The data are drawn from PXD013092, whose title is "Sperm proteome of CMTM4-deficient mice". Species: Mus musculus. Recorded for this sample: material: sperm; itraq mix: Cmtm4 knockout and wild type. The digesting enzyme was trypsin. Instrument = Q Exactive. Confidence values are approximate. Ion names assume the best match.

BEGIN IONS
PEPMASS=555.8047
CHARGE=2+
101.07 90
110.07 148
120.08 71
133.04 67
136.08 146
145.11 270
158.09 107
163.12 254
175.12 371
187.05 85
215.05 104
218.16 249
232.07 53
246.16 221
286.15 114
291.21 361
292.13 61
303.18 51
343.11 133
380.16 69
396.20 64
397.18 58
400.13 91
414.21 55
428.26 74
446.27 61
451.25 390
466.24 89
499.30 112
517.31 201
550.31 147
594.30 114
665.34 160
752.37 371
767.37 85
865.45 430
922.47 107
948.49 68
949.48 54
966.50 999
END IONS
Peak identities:
175.12,y1 +R
303.18,y2 +Q
594.30,y4 +YQ
665.34,y5 +A
752.37,y6 +S
865.45,y7 +L
246.16,b1 +[iTRAQ4plex]-T
446.27,b3 +LS
517.31,b4 +A
158.09,y1-NH3
286.15,y2-NH3
414.21,y3-NH3
428.26,b3-H2O
499.30,b4-H2O
218.16,a1
292.13,internal YQ
101.07,imm. Q
136.08,imm. Y
145.11,cleaved tag
Putative IDs:
1) [iTRAQ4plex]-TLSAYQQR 0.99
Modified residues: an iTRAQ 4-plex tag on the N-terminus
Molecular formula: C45[13C]3H79N14[15N]O15
Calculated mass: 1109.5951 Da
Matched intensity: 48%
Cleavages seen: 6 of 7
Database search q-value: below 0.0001
Protein: GRIP and coiled-coil domain-containing protein 2 (Gcc2, Q8CHG3)
Protein positions: 1283-1290
Taxon: Mus musculus
Observed mass: 1109.595 Da
Order taken from the database: Y5-Q6